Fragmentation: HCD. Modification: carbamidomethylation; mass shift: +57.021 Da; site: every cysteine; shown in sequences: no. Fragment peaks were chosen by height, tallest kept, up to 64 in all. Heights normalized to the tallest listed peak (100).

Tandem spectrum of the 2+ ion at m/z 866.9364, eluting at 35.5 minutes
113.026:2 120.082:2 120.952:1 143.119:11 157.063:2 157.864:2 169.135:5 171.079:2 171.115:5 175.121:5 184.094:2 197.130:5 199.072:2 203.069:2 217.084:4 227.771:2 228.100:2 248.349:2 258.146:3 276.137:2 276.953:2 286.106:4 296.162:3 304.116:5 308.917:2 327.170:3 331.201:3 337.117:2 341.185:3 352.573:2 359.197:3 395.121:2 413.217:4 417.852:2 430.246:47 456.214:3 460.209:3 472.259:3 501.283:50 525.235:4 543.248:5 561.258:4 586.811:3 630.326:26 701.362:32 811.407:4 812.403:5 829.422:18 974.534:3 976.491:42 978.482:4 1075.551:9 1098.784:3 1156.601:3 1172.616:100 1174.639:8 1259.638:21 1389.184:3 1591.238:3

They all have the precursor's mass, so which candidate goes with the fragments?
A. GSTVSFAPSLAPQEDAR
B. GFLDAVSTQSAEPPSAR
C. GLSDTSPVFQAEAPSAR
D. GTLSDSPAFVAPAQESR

The answer is C, GLSDTSPVFQAEAPSAR. How many b and y ions match? 1 for A, 2 for B, 14 for C and 8 for D.

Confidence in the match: 90%
Alternative assignments: GLSTDSPVFQAEAPSAR (10%)
Explained peaks, assuming the first: 175.121 y1; 430.246 y4; 501.283 y5; 630.326 y6; 701.362 y7; 829.422 y8; 976.491 y9; 1075.551 y10; 1172.616 y11; 586.811 y11++; 1259.638 y12; 171.115 b2; 258.146 b3; 561.258 b6; 413.217 y4-NH3; 811.407 y8-H2O; 812.403 y8-NH3; 456.214 b5-H2O; 543.248 b6-H2O; 143.119 a2; 169.135 internal-PV-CO; 197.130 internal-PV; 199.072 internal-DT-H2O; 203.069 internal-SD; 217.084 internal-DT; 276.137 internal-FQ; 286.106 internal-SDT-H2O; 304.116 internal-SDT; 327.170 internal-APSA; 472.259 internal-PVFQ; 120.082 imm. F